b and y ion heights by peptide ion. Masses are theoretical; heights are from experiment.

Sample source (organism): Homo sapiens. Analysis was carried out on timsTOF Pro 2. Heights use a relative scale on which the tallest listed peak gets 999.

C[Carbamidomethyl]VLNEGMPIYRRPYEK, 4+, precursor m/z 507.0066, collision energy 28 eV
260.106 294 b2
373.190 164 b3
487.233 115 b4
506.272 141 y7++
536.271 202 y4
562.814 161 y8++
611.341 999 y9++
616.276 58 b5
673.297 234 b6
676.861 201 y10++
692.373 242 y5
705.372 251 y11++
769.893 609 y12++
826.914 349 y13++
875.432 168 b14++
883.456 149 y14++
1221.674 115 y9

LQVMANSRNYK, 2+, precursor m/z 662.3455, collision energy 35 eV
242.150 396 b2
310.176 335 y2
341.218 519 b3
472.259 564 b4
543.296 524 b5
580.320 173 y4
667.352 547 y5
781.395 519 y6
852.432 424 y7
900.472 508 b8
983.473 686 y8
1014.515 290 b9
1082.541 999 y9
1177.578 508 b10
1210.600 508 y10

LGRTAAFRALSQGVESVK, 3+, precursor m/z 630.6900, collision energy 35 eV
246.181 378 y2
327.214 290 b3
333.213 328 y3
428.262 35 b4
437.256 512 b8++
462.256 364 y4
509.282 328 y10++
529.317 378 b10++
561.324 660 y5
570.336 152 b6
572.833 636 b11++
618.346 371 y6
636.862 904 b12++
660.867 487 y12++
665.373 258 b13++
696.386 357 y13++
714.907 854 b14++
717.404 491 b7
731.904 547 y14++
746.404 275 y7
779.428 999 b15++
782.428 265 y15++
822.944 586 b16++
833.436 290 y8
860.479 247 y16++
872.479 402 b17++
873.505 335 b8
944.542 240 b9
1017.557 286 y10

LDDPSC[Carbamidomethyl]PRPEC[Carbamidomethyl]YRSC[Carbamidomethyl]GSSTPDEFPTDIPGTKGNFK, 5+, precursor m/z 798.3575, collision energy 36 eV
344.145 470 b3
424.735 95 y8++
465.246 343 y4
481.277 459 y9++
637.841 592 y12++
694.388 260 y6
751.410 337 y7
775.896 999 y14++
833.410 333 y15++
848.462 396 y8
881.936 287 y16++
941.415 614 b8
961.547 260 y9
1019.414 305 b17++
1113.454 301 b19++
1177.621 158 y11
1274.674 266 y12
1284.015 231 b22++
1357.549 189 b23++
1421.742 193 y13

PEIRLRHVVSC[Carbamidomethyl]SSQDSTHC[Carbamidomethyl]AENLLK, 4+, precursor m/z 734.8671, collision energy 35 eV
424.221 883 y7++
543.274 62 y9++
586.790 821 y10++
616.366 972 y5
644.304 664 y11++
687.404 575 y6
708.333 370 y12++
825.431 130 b14++
847.434 671 y7
875.380 999 y15++
882.944 609 b15++
926.460 376 b16++
976.984 910 b17++

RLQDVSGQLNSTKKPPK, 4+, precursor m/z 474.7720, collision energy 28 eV
244.166 438 y2
270.192 253 b2
341.218 837 y3
350.193 521 b6++
393.248 316 y7++
398.251 782 b3
469.313 375 y4
506.811 355 y9++
513.278 999 b4
599.351 715 y11++
612.346 399 b5
642.867 707 y12++
698.456 407 y6
699.378 245 b6
756.400 213 b7
785.488 296 y7
899.531 265 y8
1012.615 312 y9